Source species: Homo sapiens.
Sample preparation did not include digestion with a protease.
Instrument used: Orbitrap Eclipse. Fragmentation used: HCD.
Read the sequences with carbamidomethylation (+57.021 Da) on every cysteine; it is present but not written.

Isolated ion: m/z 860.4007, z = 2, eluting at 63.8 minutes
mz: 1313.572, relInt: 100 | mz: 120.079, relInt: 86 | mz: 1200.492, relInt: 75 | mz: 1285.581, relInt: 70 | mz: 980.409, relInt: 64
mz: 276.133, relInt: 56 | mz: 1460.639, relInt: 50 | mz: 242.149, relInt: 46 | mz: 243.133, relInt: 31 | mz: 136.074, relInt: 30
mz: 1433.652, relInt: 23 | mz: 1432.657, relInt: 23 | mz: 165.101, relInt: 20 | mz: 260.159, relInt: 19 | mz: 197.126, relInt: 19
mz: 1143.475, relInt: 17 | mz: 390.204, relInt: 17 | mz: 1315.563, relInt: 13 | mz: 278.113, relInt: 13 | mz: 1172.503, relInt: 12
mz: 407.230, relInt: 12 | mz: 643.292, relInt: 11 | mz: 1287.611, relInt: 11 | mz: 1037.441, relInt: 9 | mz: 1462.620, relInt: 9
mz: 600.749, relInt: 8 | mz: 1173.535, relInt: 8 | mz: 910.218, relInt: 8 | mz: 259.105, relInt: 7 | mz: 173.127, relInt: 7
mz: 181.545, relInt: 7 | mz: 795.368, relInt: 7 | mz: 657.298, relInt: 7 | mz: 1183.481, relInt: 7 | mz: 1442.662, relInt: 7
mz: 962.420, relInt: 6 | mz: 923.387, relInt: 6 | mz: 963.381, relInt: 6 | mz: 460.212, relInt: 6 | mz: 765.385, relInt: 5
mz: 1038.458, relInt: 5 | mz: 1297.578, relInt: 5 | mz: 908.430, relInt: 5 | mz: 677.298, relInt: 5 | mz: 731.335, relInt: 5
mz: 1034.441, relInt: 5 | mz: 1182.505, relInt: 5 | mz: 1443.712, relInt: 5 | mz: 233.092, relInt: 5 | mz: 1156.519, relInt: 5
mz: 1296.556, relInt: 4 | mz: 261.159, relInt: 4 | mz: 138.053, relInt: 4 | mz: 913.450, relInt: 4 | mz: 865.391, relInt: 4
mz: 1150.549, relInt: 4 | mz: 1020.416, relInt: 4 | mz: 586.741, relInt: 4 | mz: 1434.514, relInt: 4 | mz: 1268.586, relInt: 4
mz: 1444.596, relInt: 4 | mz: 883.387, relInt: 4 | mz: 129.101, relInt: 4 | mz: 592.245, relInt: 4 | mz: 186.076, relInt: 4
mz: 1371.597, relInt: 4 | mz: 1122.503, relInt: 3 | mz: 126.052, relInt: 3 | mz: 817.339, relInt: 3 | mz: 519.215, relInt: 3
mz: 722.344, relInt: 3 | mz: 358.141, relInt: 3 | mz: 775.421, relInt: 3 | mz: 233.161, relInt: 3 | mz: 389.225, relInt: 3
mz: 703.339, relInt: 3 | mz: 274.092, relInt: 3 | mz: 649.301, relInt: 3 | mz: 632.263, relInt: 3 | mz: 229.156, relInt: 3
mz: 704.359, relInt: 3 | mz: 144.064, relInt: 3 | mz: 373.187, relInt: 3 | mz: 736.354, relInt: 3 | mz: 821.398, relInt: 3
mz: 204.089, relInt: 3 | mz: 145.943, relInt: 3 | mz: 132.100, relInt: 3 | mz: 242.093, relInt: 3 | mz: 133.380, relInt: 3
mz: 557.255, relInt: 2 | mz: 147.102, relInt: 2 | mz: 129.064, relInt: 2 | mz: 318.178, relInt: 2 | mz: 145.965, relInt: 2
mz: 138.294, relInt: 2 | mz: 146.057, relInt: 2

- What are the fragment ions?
  132.100 y1, 260.159 y2, 407.230 y3, 278.113 b2, 677.298 b6, 865.391 b8, 980.409 b9, 1143.475 b10, 1200.492 b11, 600.749 b11(2+), 1313.572 b12, 657.298 b12(2+), 1460.639 b13, 242.149 y2-H2O, 243.133 y2-NH3, 390.204 y3-NH3, 649.301 y11-NH3(2+), 963.381 b9-NH3, 1183.481 b11-NH3, 592.245 b11-NH3(2+), 1296.556 b12-NH3, 1172.503 a11, 1285.581 a12, 1432.657 a13, 129.064 int AG, 261.159 int IF, 276.133 int FQ, 460.212 int DRST, 120.079 Imm-F, 136.074 Imm-Y, 1433.652 a13+i

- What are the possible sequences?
  YNAGDRSTDYGIFQI (0.99)

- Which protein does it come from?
  Lysozyme C (LYZ, P61626), residues 63 to 77.

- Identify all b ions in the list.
  b2, b6, b8, b9, b10, b11, b12 and b13.